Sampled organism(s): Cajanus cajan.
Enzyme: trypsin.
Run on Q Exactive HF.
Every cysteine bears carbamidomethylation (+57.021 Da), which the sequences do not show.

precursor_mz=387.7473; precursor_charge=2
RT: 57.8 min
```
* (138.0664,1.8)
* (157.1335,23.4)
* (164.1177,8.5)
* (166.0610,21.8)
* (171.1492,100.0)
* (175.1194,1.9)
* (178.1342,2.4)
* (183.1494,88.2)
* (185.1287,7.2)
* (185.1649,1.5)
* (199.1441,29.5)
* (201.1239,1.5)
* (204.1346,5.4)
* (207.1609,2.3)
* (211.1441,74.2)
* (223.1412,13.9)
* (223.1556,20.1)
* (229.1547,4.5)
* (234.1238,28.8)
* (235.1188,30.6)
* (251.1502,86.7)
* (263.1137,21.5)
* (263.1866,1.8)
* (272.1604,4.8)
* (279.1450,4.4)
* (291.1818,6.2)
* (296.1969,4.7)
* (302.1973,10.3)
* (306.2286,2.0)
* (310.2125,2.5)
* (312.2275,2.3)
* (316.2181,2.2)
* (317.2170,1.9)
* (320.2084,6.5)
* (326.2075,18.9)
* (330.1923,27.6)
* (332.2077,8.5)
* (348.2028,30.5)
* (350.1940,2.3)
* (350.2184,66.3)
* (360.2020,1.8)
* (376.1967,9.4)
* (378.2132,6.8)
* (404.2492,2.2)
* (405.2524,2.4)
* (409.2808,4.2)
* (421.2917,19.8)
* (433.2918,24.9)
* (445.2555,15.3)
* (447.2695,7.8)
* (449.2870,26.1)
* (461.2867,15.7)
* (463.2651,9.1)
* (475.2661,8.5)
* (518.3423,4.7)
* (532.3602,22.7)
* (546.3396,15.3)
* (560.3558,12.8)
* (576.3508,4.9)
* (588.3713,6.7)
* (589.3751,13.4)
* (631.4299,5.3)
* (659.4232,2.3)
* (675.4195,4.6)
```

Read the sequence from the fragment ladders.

The precursor appears at m/z 387.7473 with charge 2+; its neutral mass is 773.480 Da.

Stepping through the y ions from the C-terminus, beginning from water plus a proton (19.018):
y2 229.1547: +210.1369 = maybe L/I + P; order not shown
y3 326.2075: +97.0528 = P
y4 463.2651: +137.0576 = H
y5 576.3508: +113.0857 = L/I
y6 675.4195: +99.0687 = V
From the last y ion up to MH+: 99.07 = V

b ladder, starting at 1.007 for a proton, read from the N-terminus:
b2 199.1441: +198.1368 = perhaps V + V
b3 312.2275: +113.0834 = L/I
b4 449.2870: +137.0595 = H
b5 546.3396: +97.0526 = P
b6 659.4232: +113.0836 = L/I
Final b -> MH+ less water: 97.05 = P

Match = VVIHPIP, mass (calc.) = 773.480 Da. These steps cannot tell L from I.

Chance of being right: 99%
Explained peaks: {"a2": 171.1492, "b2": 199.1441, "y2-H2O": 211.1441, "y2": 229.1547, "b3": 312.2275, "y3": 326.2075, "int(IHP)": 348.2028, "int(VIH)": 350.2184, "a4": 421.2917, "y4-H2O": 445.2555, "int(VIHP)": 447.2695, "b4": 449.2870, "int(IHPI)": 461.2867, "y4": 463.2651, "a5": 518.3423, "b5": 546.3396, "y5": 576.3508, "a6": 631.4299, "b6": 659.4232, "y6": 675.4195}